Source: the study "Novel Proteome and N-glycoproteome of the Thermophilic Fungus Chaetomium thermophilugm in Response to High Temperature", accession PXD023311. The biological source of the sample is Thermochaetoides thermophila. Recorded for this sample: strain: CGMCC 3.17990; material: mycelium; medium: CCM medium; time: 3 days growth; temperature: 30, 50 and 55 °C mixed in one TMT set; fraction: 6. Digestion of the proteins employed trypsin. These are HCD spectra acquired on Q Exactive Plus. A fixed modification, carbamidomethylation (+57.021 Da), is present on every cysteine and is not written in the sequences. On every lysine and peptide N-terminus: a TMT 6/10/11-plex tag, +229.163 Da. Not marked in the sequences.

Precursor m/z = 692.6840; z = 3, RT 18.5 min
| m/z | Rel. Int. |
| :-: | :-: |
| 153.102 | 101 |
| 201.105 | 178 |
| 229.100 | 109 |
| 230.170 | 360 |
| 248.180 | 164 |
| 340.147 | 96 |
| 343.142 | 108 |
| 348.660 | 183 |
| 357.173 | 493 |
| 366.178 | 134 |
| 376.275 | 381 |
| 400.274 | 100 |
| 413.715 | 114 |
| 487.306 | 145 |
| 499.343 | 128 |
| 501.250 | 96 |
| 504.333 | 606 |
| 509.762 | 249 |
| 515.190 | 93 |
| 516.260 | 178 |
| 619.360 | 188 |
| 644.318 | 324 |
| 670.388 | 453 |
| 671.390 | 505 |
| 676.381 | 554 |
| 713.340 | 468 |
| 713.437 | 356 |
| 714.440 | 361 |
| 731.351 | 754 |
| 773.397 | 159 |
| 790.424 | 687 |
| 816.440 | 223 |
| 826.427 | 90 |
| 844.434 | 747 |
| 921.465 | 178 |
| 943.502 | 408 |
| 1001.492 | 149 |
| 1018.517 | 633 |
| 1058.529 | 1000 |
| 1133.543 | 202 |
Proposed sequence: DGNQSLVDPMNGDQK - very strong
Modified residues: only the fixed ones
Elemental formula: C80[13C]8H144N22[15N]2O31S
Calculated monoisotopic mass: 2075.0359 Da
Measured neutral mass: 2075.030 Da
Ions assigned: y1 376.275 | y2 504.333 | y3 619.360 | y4 676.381 | y5 790.424 | y6 921.465 | y7 1018.517 | y7²⁺ 509.762 | y8 1133.543 | b3 516.260 | b4 644.318 | b5 731.351 | b6 844.434 | b7 943.502 | b8 1058.529 | y2-NH3 487.306 | y5-NH3 773.397 | y7-NH3 1001.492 | y7-NH3²⁺ 501.250 | b5-H2O 713.340 | b6-H2O 826.427 | a6 816.440 | int(PM-CO) 201.105 | int(PM) 229.100 | int(PMN) 343.142 | int(PMNGD) 515.190 | cleaved tag 230.170